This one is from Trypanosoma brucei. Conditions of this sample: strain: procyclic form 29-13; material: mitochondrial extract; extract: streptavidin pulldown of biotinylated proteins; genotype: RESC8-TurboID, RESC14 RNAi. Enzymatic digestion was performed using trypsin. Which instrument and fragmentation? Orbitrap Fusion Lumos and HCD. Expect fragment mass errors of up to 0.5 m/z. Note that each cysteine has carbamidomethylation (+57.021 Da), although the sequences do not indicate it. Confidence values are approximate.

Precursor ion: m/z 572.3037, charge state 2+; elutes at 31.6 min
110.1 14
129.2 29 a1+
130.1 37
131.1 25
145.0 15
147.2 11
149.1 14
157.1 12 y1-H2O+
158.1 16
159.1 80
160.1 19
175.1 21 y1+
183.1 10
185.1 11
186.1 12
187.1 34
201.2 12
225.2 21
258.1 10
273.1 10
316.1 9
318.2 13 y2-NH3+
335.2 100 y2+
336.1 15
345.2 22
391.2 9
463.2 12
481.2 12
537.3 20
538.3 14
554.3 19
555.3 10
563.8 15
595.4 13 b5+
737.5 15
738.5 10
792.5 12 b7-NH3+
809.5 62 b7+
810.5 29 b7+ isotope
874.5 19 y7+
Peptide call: RLPVEVDCR
Confidence: 99%
Lower-ranked matches: none in contention
Calculated monoisotopic mass: 1142.5866 Da | Mass error: +5.4 ppm | Explained intensity: 37% | Bonds covered: 4 of 8 | From protein: RNA pseudouridylate synthase protein, putative (Tb09.160.5220, Q38EM9) | Species: Trypanosoma brucei | Measured neutral mass: 1142.593 Da | Residues whose order the peaks leave open: R1-L2, P3-E5, V6-D7